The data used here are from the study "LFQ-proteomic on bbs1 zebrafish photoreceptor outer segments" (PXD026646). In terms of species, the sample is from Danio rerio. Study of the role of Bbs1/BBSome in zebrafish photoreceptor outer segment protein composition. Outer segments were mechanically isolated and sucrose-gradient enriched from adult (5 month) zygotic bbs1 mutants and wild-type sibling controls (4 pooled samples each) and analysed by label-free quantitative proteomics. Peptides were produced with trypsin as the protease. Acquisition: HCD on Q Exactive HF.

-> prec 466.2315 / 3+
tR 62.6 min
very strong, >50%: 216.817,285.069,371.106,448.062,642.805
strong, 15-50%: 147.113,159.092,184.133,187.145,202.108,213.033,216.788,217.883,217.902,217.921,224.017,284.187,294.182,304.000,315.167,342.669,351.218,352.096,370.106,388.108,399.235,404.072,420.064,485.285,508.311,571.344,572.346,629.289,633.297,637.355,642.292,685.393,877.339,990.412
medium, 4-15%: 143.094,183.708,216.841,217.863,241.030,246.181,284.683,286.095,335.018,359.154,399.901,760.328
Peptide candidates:
1) IDRDEMETIFK (confidence 0.99)
Chemical formula: C60H97N15O21S
Cleavages seen: 7 of 10
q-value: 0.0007
Explained peaks: y1 (147.11); y2 (294.18); y4 (508.31); y5 (637.36); y10^2 (642.29); b5 (629.29); b6 (760.33); b8 (990.41); y10-H2O^2 (633.30)